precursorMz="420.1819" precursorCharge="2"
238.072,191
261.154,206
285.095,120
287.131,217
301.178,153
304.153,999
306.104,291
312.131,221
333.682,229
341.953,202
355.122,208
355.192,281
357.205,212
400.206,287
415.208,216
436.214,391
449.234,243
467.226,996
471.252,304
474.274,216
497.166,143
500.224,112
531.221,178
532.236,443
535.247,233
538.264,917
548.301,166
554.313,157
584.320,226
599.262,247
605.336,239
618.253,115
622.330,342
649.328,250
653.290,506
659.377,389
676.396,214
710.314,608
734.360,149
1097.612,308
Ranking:
1. EGDAYER 98%
Modified residues: none | Monoisotopic mass: 838.3457 Da | Matched intensity: 28% | Bonds covered: 4 of 6 | Observed mass: 838.349 Da
What each peak is: 287.131: y2-17, 355.122: b4-18, 467.226: y3, 538.264: y4, 653.290: y5, 710.314: y6

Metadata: The sample was sourced from Flavobacterium johnsoniae. Proteolysis was carried out with trypsin. The instrument in this experiment was timsTOF Pro.